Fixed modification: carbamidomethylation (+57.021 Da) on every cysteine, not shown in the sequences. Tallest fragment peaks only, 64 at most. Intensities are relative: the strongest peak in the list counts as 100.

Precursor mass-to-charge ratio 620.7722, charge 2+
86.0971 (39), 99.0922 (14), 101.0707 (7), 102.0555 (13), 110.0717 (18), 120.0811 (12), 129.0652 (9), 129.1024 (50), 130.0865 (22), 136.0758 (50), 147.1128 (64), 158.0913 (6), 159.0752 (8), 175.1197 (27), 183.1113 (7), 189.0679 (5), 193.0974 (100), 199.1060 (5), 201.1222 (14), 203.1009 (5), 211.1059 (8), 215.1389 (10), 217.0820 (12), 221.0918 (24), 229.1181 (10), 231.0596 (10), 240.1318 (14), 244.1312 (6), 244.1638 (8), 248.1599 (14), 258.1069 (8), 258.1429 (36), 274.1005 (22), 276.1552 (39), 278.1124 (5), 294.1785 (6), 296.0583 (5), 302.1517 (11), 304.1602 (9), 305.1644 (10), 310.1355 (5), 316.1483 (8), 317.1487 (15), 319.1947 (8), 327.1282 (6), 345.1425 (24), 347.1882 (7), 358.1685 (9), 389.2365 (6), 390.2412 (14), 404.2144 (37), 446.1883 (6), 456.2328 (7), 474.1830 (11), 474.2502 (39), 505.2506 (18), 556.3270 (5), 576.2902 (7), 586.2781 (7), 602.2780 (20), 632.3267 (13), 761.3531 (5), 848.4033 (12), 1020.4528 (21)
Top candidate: GYGDSEGTPTEK
P(correct): 99%
Runners-up: none close
Modified residues: none | Precursor error: +3.5 ppm | Share of listed intensity explained: 51% | Cleavages seen: 8 of 11 | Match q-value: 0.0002 | Protein match: Serine aminopeptidase S33 domain-containing protein (abhd-12, Q965S2) | Species: Caenorhabditis elegans | Stretches of unproven order: G1-Y2, G7-T8, P9-T10
Assigned peaks: imm. E (102.06) | y1-H2O (129.10) | y1-NH3 (130.09) | imm. Y (136.08) | y1 (147.11) | GT internal (159.08) | a2 (193.10) | TP internal (199.11) | SE internal (217.08) | b2 (221.09) | y2-H2O (258.14) | SEG internal (274.10) | y2 (276.16) | b3 (278.11) | y4 (474.25) | y6 (632.33) | y7 (761.35) | y8 (848.40) | y10 (1020.45)

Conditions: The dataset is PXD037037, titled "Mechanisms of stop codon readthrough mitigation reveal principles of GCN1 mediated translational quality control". The study covers Caenorhabditis elegans and Homo sapiens. The peptides result from digestion with trypsin. These are HCD spectra acquired on Q Exactive HF.